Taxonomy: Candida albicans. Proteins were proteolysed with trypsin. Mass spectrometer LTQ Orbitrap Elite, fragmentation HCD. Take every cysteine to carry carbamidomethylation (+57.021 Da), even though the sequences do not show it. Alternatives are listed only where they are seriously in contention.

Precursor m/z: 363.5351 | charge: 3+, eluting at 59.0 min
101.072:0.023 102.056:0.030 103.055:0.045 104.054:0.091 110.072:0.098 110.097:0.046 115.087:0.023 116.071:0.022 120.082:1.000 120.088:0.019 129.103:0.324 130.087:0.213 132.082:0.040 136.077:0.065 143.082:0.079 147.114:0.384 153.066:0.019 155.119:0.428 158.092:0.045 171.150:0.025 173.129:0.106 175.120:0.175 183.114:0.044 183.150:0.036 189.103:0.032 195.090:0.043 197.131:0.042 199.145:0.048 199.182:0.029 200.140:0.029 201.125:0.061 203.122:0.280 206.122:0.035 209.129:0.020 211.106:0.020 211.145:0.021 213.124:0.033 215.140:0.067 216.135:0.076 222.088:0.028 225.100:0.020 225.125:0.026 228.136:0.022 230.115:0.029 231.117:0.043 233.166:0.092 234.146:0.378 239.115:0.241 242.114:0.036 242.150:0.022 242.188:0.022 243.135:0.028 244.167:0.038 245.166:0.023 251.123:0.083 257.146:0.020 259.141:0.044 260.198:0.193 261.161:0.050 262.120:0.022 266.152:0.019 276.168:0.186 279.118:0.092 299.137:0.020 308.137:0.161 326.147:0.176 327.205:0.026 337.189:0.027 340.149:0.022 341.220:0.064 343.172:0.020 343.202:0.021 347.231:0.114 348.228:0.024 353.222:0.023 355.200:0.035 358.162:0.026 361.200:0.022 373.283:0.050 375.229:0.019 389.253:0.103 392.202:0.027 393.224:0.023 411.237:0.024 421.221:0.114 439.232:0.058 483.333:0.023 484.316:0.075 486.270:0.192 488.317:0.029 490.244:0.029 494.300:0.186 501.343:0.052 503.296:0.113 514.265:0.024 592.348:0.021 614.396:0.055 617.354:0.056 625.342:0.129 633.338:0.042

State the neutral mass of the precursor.
1087.583 Da, the result of (m/z minus 1.00728) times 3.

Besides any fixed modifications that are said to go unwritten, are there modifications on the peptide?
None.

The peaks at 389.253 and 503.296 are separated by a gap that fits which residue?
Subtraction gives 114.043, which matches the residue mass of asparagine (N) (114.043).

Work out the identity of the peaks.
imm(H) = 110.072 | imm(F) = 120.082 | y1-NH3 = 158.092 | y1 = 175.120 | b2 = 239.115 | y2-NH3 = 259.141 | y2 = 276.168 | b3-H2O = 308.137 | b3 = 326.147 | y3 = 389.253 | a4 = 411.237 | b4-H2O = 421.221 | b4 = 439.232 | y4-NH3 = 486.270 | y4 = 503.296 | y5-NH3 = 633.338

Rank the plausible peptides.
THSIFNLTR 99%

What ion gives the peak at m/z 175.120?
The peak at m/z 175.120 is assigned to y1, which represents the last residue (R), charge 1+.

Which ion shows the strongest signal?
m/z 120.082 is labelled imm(F), which refers to the immonium ion of phenylalanine.